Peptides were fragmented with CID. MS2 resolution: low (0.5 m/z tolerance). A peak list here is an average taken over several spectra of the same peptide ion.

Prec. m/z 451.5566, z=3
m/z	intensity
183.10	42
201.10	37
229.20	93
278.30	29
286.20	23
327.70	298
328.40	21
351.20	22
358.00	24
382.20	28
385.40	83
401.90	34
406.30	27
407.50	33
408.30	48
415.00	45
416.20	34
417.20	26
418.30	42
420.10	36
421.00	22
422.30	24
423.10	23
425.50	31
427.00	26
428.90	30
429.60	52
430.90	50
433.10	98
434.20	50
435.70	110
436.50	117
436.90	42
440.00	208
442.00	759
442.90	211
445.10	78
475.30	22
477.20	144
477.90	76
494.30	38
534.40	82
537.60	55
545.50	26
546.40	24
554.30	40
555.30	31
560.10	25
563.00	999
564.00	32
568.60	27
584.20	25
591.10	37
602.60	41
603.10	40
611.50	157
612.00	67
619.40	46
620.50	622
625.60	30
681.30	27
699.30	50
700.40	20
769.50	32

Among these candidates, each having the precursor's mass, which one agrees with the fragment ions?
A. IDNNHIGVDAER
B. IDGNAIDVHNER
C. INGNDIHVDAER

(B)

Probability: 99%
Peaks accounted for:
- 418.30: y3+
- 327.70: y5++
- 769.50: y6+
- 385.40: y6++
- 442.00: y7++
- 477.20: y8++
- 534.40: y9++
- 563.00: y10++
- 620.50: y11++
- 229.20: b2+
- 699.30: b7+
- 611.50: y11-H2O++
- 433.10: y7-H2O++ or y7-NH3++
- 700.40: b7+ 13C